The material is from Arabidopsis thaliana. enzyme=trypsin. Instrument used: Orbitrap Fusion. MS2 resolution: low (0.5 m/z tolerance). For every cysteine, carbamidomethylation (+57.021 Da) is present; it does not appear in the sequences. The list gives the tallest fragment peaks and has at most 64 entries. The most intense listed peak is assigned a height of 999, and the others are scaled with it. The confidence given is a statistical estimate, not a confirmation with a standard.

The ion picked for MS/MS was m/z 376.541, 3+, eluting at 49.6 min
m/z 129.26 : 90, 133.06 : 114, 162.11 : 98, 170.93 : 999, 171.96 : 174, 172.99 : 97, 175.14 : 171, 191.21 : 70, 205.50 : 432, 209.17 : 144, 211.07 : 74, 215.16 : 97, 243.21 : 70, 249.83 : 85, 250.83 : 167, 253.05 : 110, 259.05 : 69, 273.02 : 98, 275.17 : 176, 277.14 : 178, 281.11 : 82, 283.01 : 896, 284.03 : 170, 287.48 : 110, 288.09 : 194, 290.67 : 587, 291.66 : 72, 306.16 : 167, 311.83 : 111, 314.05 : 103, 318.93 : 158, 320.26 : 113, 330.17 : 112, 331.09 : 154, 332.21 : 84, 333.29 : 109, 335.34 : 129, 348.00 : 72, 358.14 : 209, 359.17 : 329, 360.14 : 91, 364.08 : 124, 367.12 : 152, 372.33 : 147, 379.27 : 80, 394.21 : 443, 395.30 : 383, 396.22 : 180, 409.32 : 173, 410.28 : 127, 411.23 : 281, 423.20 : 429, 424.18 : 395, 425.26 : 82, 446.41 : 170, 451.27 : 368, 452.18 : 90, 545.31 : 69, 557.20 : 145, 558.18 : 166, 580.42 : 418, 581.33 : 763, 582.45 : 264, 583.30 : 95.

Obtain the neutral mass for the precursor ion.
1126.601 Da, found by subtracting 1.00728 from the m/z and multiplying the difference by 3.

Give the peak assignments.
277.14 -> y(5)^2, 359.17 -> y(6)^2, 394.21 -> y(7)^2, 423.20 -> y(8)^2, 170.93 -> b(2), 288.09 -> b(6)^2

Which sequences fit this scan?
* IGIGAYGSVYK (90%)

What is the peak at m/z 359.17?
The annotation at m/z 359.17 is y(6)^2, which stands for the last 6 residues (YGSVYK), charge 2+.

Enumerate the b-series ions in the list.
b2 and b6.

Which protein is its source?
U-box domain-containing protein 52 (PUB52, Q9FKG6), residues 496 to 506; it is shared, with other genes numbering 2.

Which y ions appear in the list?
y5, y6, y7 and y8.